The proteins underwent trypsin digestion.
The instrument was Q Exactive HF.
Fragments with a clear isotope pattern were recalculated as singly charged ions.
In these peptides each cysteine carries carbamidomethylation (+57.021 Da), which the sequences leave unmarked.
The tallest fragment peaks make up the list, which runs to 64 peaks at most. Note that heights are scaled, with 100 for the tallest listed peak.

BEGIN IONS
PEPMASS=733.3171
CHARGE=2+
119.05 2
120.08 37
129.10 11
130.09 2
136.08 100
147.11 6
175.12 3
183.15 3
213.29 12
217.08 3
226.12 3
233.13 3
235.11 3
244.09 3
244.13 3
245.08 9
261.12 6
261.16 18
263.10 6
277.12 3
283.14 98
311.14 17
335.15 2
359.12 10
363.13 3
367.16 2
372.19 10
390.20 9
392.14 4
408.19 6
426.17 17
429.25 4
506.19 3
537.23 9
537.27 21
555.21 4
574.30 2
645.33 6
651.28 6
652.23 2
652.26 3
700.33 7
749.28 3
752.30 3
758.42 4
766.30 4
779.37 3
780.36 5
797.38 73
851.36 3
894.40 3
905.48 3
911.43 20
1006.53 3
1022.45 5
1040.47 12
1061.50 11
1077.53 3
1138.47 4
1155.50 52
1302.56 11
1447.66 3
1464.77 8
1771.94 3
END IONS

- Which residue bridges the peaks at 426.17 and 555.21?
  The gap equals 129.04 and corresponds to glutamate (E), which has a residue mass of 129.04.

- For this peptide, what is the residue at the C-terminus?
  Lysine, symbol K.

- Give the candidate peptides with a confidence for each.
  YFDENPYFENK
Match probability: 0.99

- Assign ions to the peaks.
    147.11 y1
  261.16 y2
  390.20 y3
  537.27 y4
  700.33 y5
  797.38 y6
  911.43 y7
  1040.47 y8
  1155.50 y9
  1302.56 y10
  311.14 b2
  426.17 b3
  555.21 b4
  766.30 b6
  129.10 y1-H2O
  130.09 y1-NH3
  244.13 y2-NH3
  372.19 y3-H2O
  779.37 y6-H2O
  780.36 y6-NH3
  894.40 y7-NH3
  1022.45 y8-H2O
  1138.47 y9-NH3
  652.23 b5-NH3
  749.28 b6-NH3
  283.14 a2
  217.08 int. DE-CO
  233.13 int. PY-CO
  235.11 int. FD-CO
  244.09 int. EN
  245.08 int. DE
  261.12 int. PY
  263.10 int. FD
  277.12 int. FE
  359.12 int. DEN
  392.14 int. FDE
  408.19 int. PYF
  506.19 int. FDEN
  537.23 int. PYFE
  651.28 int. PYFEN
  120.08 F immonium
  136.08 Y immonium